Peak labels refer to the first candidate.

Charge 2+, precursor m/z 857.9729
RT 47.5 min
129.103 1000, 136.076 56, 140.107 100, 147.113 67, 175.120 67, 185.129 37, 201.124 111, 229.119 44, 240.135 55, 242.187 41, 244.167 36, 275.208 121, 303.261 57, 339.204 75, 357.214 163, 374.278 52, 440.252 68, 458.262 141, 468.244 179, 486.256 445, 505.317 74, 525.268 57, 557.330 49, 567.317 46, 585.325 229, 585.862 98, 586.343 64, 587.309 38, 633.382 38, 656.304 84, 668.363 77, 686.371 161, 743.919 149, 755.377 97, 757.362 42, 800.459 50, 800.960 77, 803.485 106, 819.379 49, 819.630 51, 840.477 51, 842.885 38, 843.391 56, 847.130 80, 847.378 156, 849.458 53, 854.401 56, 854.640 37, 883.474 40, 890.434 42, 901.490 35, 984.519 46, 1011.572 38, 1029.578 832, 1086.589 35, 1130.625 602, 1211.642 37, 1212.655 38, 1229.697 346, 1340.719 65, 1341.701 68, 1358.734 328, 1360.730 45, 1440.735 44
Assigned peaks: y(1) (147.113); y(2) (275.208); y(3) (374.278); y(4) (505.317); y(5) (633.382); y(7) (803.485); y(9) (1029.578); y(10) (1130.625); y(11) (1229.697); y(12) (1358.734); y(13) 2+ (743.919); y(14) 2+ (800.459); b(2) (229.119); b(3) (357.214); b(4) (486.256); b(5) (585.325); b(6) (686.371); b(13) (1440.735); y(1)-H2O (129.103); y(9)-H2O (1011.572); y(12)-H2O (1340.719); y(12)-NH3 (1341.701); b(3)-H2O (339.204); b(4)-H2O (468.244); b(5)-H2O (567.317); b(6)-H2O (668.363); a(2) (201.124); a(4) (458.262); a(5) (557.330); precursor-NH3 2+ (849.458); int(LK) (242.187); int(PEGLQ) (525.268); int(PEGLQM) (656.304); y(14) 2+ M+1 (800.960)
Call: DLKEVTPEGLQMVKK
Confidence: 0.99
Runners-up: nothing close
Chemical formula: C75H131N19O24S | Monoisotopic mass: 1713.9335 Da | Error: -1.3 ppm | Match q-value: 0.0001 | Protein match: Bifunctional phosphoribosylaminoimidazole carboxylase/phosphoribosylaminoimidazole succinocarboxamide synthetase (PAICS, P22234) | Position in protein: 233-247 | Order taken from the database: P7-E8, G9-L10

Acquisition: The material is from Homo sapiens. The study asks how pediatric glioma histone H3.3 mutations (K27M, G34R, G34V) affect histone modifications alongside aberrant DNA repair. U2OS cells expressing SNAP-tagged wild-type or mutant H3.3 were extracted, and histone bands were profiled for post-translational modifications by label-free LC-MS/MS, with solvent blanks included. Sample details: strain: U2OS; material: cells (histone gel bands from total extract). Digestion enzyme: trypsin. Instrument: Q Exactive HF, HCD.